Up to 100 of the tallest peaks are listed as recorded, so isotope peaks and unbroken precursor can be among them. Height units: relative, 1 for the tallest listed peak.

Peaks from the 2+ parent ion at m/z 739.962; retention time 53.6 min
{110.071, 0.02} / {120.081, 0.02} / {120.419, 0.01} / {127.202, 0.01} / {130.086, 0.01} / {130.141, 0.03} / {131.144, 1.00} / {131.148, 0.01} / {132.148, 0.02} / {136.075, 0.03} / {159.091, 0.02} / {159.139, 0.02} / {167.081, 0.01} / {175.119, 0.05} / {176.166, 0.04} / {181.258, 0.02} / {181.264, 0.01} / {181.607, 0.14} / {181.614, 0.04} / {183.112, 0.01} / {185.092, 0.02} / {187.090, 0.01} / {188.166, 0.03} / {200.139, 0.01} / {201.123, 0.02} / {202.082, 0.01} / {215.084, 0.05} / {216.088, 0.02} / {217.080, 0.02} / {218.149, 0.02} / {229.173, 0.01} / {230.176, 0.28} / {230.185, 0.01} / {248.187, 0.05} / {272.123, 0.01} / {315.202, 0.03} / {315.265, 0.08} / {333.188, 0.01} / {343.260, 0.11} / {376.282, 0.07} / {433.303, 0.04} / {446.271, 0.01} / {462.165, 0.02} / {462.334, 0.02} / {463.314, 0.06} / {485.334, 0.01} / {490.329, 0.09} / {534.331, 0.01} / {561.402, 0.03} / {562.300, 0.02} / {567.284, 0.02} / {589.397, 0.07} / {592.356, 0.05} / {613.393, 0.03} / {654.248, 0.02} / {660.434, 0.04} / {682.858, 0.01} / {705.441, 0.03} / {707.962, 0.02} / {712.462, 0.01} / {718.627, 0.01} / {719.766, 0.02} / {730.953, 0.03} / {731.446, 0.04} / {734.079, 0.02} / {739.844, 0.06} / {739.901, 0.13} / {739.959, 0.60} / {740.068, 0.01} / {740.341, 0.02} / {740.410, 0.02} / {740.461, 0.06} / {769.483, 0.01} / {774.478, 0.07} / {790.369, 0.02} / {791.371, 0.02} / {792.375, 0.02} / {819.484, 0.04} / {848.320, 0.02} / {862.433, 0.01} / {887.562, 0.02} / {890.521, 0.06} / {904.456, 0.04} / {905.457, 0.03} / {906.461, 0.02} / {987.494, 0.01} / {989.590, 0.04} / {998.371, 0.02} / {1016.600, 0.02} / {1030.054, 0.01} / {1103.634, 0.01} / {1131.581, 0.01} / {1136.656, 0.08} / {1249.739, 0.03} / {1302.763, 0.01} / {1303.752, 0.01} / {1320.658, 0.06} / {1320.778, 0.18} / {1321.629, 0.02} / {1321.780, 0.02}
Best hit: (+229.16)-IFVANIESK(+229.16), 99%
Mods: a TMT 6/10/11-plex tag on the N-terminus and a TMT 6/10/11-plex tag on K9 | Formula: C63[13C]8H117N13[15N]2O18 | Bond coverage: 8 of 8 | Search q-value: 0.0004 | From protein: Glycine--tRNA ligase beta subunit (glyS, P67031) | Protein positions: 302-310 | Taxon: Escherichia coli | Measured neutral mass: 1477.909 Da | Residues the ladder does not order: none
Matched peaks: 120.08 -> imm F, 130.14 -> reporter, 131.14 -> reporter, 131.15 -> reporter, 132.15 -> reporter isotope, 315.27 -> a1, 343.26 -> b1, 376.28 -> y1, 462.33 -> a2, 463.31 -> y2, 490.33 -> b2, 561.40 -> a3, 589.40 -> b3, 592.36 -> y3, 660.43 -> b4, 705.44 -> y4, 730.95 -> precursor-H2O++, 731.45 -> precursor-NH3++, 739.96 -> precursor++, 774.48 -> b5, 819.48 -> y5, 887.56 -> b6, 890.52 -> y6, 989.59 -> y7, 1016.60 -> b7, 1103.63 -> b8, 1136.66 -> y8

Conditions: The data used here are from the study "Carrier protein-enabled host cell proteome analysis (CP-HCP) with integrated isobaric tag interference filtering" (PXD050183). The sample was taken from Escherichia coli. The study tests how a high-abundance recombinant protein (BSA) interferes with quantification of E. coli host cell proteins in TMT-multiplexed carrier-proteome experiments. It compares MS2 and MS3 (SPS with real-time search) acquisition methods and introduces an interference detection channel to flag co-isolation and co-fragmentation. Sample conditions: strain: DH5-alpha; material: cell lysate digest; medium: LB broth. Protease for the digest: trypsin. Note that the data were acquired on Orbitrap Fusion with HCD fragmentation.